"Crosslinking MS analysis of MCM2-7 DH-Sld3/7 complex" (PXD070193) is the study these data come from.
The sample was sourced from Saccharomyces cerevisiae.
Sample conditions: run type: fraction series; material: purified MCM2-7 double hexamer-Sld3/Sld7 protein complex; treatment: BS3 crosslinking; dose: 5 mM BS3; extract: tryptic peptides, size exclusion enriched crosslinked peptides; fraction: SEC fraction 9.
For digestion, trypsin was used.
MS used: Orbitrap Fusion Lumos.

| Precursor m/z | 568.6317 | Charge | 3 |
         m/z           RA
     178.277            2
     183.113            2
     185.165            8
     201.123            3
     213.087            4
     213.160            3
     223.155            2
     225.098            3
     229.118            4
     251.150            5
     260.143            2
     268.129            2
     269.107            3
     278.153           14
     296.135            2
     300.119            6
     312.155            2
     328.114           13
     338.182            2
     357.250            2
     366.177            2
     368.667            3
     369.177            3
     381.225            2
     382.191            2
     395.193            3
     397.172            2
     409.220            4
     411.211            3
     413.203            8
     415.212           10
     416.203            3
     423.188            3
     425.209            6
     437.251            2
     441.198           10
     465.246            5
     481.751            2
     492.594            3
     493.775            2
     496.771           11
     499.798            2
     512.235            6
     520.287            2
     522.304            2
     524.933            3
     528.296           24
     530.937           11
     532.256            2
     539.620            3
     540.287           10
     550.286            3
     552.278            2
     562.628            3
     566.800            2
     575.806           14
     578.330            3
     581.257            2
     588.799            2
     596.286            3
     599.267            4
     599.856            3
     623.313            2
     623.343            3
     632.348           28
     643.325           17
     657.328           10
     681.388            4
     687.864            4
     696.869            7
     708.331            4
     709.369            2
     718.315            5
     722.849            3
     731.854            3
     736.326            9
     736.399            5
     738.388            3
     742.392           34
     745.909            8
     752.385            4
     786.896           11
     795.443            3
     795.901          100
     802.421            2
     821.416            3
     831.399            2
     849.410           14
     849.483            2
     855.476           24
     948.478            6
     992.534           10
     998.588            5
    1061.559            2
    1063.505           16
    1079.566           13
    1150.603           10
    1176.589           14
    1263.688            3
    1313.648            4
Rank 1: IDT[-18.0106]ELASHIVDLHMK
Conf.: 70%
Close rivals: IDTE[-18.0106]LASHIVDLHMK (20%)
Observed mass: 1702.873 Da
Peak identities, assuming the first: y2 (278.153); y3 (415.212); y4 (528.296); y5 (643.325); y6 (742.392); y7 (855.476); y8 (992.534); y8++ (496.771); y9 (1079.566); y9++ (540.287); y10 (1150.603); y10++ (575.806); y11 (1263.688); y11++ (632.348); y12++ (696.869); y13++ (738.388); y13+++ (492.594); y14++ (795.901); y14+++ (530.937); b2 (229.118); b3 (312.155); b4 (441.198); b8 (849.410); b8++ (425.209); b9++ (481.751); b10 (1061.559); b11 (1176.589); b11++ (588.799); y2-H2O (260.143); y10-H2O++ (566.800); y11-H2O++ (623.343); y12-H2O++ (687.864); y14-H2O++ (786.896); b4-H2O (423.188); b8-H2O (831.399); b8-H2O++ (416.203); a2 (201.123); a4 (413.203); a8 (821.416); precursor-H2O+++ (562.628); internal IV-CO (185.165); internal T[-18.0106]E (213.087); internal IV (213.160); internal HI-CO (223.155); internal SH (225.098); internal HI (251.150); internal HM (269.107); internal ASH (296.135); internal DT[-18.0106]E (328.114); internal SHI (338.182); internal DLH (366.177); internal LHM (382.191); internal LASH (409.220); internal SHIV (437.251); internal HIVD (465.246)